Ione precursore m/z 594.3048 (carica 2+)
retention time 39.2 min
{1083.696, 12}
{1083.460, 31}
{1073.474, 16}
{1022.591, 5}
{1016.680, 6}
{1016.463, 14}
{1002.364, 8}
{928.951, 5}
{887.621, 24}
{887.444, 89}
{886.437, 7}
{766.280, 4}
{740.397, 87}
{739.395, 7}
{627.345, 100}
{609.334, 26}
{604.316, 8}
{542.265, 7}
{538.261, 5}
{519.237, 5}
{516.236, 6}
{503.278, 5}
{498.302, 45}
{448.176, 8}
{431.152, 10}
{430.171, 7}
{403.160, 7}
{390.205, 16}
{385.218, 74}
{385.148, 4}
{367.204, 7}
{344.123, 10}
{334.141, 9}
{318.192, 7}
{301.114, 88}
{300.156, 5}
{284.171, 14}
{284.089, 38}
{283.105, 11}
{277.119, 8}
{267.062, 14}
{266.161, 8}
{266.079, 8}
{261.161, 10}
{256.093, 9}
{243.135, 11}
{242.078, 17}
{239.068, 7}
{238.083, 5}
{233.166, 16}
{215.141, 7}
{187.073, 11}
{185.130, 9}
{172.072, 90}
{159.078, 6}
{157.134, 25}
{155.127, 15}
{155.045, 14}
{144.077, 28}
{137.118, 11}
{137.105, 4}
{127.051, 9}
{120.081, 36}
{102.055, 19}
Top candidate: NGEFIEITEK[Label:13C(6)15N(2)]
ID confidence: confident
Modified residues: a heavy SILAC label on K10
Chemical formula: C46[13C]6H82N10[15N]2O19
Calculated mass: 1186.5961 Da
Bond coverage: 7 of 9
Protein match: Alkyl hydroperoxide reductase C (ahpC, P0AE10)
Protein positions: 18-27
Organism: Escherichia coli
Order taken from the database: N1-G2, F4-I5
Fragment ions:
102.06: E immonium
120.08: F immonium
137.12: y1-H2O
144.08: a2
155.05: b2-NH3
155.13: y1
159.08: internal-GE-CO
172.07: b2
187.07: internal-GE
215.14: internal-IT
233.17: internal-FI-CO
243.14: internal-IE
261.16: internal-FI
266.16: y2-H2O
277.12: internal-EF
283.11: b3-H2O
284.09: b3-NH3
284.17: y2
301.11: b3
334.14: internal-GEF
367.20: y3-H2O
385.22: y3
390.21: internal-EFI
430.17: b4-H2O
431.15: b4-NH3
498.30: y4
609.33: y5-H2O
627.35: y5
886.44: b8-H2O
1016.46: b9-NH3

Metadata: Biological source: Escherichia coli. The study combines massively parallel reporter assays, DNA affinity chromatography with SILAC mass spectrometry, and information-theoretic modelling to dissect bacterial promoters in Escherichia coli. Promoter DNA regions, such as those of dgoR and purT, are used as baits to identify the transcription factors that bind them, with scrambled DNA as a control. Protein digestion was performed with trypsin. Fragmentation: HCD; instrument: LTQ Orbitrap Elite.